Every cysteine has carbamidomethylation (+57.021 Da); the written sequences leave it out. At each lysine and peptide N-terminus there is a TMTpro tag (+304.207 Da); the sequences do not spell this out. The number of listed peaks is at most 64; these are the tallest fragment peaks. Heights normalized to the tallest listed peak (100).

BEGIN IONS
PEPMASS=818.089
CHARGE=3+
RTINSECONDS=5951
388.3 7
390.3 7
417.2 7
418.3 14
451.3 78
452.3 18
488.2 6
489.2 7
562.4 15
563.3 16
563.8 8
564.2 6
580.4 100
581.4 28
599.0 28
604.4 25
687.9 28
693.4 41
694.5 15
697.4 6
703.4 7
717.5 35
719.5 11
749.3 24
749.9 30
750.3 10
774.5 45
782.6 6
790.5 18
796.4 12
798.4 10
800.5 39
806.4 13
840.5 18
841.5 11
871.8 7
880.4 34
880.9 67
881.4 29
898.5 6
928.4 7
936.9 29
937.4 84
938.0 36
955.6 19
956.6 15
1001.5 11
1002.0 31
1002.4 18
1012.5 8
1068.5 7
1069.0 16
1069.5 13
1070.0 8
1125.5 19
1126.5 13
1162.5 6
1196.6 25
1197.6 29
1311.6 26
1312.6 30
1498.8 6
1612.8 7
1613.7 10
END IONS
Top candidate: NFTETDLADWDFLEK (secure)
Modified residues: only the fixed ones; Share of listed intensity explained: 50%; Species: Streptomyces formicae; Measured neutral mass: 2451.245 Da; Stretches of unproven order: N1-E4, T5-D6
Peak identities: y2 at 580.4, b13²⁺ at 937.4, y1 at 451.3, y3 at 693.4, b12²⁺ at 880.4, b14²⁺ at 1002.0, b8²⁺ at 599.0, y2 isotope at 581.4, b9 at 1311.6, b8 at 1196.6, b10²⁺ at 749.3, b7 at 1125.5, y5 at 955.6, y4 at 840.5, y1 isotope at 452.3, b7²⁺ or y2-NH3 at 563.3, y3 isotope at 694.5, y2-H2O at 562.4, b7 isotope at 1126.5, b4 at 796.4, y4 isotope at 841.5, b11-H2O²⁺ or b11-NH3²⁺ at 798.4, b6 at 1012.5, b11 at 1612.8

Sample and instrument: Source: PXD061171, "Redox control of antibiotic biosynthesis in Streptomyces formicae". Biological source: Streptomyces formicae. Recorded for this sample: material: whole-cell biomass; medium: SFM agar; time: 5 days growth. Protease used: trypsin. Instrument: Orbitrap Eclipse; fragmentation: CID. Fragment masses are of low resolution, good to about 0.5 m/z.